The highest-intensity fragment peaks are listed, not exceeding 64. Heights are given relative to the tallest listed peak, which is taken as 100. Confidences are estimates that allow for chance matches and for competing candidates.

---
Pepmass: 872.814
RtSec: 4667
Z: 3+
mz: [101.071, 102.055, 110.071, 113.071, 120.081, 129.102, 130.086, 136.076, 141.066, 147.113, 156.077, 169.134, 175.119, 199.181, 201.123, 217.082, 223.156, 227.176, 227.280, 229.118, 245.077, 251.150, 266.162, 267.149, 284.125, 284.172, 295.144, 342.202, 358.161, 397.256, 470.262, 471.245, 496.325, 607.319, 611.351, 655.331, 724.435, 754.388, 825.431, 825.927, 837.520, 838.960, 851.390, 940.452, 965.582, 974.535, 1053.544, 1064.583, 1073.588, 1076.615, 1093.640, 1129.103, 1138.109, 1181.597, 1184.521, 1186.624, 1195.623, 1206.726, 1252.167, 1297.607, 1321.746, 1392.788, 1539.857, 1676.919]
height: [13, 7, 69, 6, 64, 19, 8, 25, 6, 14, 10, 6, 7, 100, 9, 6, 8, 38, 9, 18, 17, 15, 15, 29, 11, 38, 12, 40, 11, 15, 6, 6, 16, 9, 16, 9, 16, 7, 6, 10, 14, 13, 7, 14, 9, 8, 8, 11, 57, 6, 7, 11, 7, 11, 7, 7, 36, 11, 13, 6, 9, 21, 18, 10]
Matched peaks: 147.113: y1 +K | 284.172: y2 +H | 397.256: y3 +L | 496.325: y4 +V | 611.351: y5 +D | 724.435: y6 +L | 837.520: y7 +L | 965.582: y8 +Q | 1093.640: y9 +Q | 1206.726: y10 +I | 1321.746: y11 +D | 1392.788: y12 +A | 1539.857: y13 +F | 1676.919: y14 +H | 838.960: y14²⁺ | 974.535: y17²⁺ +TGL | 1073.588: y19²⁺ +PT | 1138.109: y20²⁺ +E | 1195.623: y21²⁺ +D | 1252.167: y22²⁺ +L | 227.176: b2 +IL | 342.202: b3 +D | 471.245: b4 +E | 129.102: y1-H2O | 130.086: y1-NH3 | 266.162: y2-H2O | 1076.615: y9-NH3 | 1064.583: y19-H2O²⁺ | 1129.103: y20-H2O²⁺ | 1186.624: y21-H2O²⁺ | 199.181: a2 | 201.123: int LD-CO | 217.082: int DE-CO | 223.156: int LH-CO | 229.118: int LD | 245.077: int DE | 251.150: int LH | 358.161: int LDE | 470.262: int QLLD | 607.319: int PTTGLH | 101.071: immonium Q | 102.055: immonium E | 110.071: immonium H | 120.081: immonium F
Proposed sequence: ILDEPTTGLHFADIQQLLDVLHK (confidence 0.90)
Modifications: none; Share of listed intensity explained: 81%; Backbone bonds with an ion: 19 of 22; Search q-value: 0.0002; Precursor neutral mass: 2615.420 Da; Termini: one end was not made by the enzyme; Residues whose order the peaks leave open: P5-T6, T7-L9

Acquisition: Proteolysis: trypsin. Fragmentation = HCD.